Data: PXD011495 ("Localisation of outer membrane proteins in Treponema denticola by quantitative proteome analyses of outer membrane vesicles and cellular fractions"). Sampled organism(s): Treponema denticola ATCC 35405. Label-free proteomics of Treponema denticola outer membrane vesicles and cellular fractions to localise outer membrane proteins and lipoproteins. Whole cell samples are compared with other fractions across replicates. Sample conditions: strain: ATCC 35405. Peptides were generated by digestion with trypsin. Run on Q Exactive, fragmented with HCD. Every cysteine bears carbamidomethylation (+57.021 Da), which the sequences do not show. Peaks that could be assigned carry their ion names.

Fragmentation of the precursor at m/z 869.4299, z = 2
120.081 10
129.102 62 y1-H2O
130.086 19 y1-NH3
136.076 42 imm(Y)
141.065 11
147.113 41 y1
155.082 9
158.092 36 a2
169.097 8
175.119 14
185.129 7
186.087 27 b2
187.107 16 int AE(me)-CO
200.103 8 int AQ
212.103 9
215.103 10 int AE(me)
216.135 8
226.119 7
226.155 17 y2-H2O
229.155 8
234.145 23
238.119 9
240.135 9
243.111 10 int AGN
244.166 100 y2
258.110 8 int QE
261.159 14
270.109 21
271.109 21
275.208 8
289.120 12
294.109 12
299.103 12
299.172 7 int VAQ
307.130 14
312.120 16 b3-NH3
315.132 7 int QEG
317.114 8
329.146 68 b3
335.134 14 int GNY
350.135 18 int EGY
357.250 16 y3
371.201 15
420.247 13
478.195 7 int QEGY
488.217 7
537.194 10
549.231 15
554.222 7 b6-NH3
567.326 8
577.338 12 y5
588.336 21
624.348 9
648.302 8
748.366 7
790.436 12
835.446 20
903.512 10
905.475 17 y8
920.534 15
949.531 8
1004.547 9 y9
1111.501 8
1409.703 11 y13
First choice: NAE(me)AGNYVAQEGYIPK
Estimated confidence: 90%
Alternative assignments: -
Modifications: methylation on E3
Chemical formula: C77H116N20O26
Calculated mass: 1736.8370 Da
Precursor error: +4.8 ppm
Matched intensity: 58%
Bond coverage: 8 of 15
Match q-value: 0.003
Protein match: peptidylprolyl isomerase (TDE_1658, Q73M52)
Position in protein: 230-245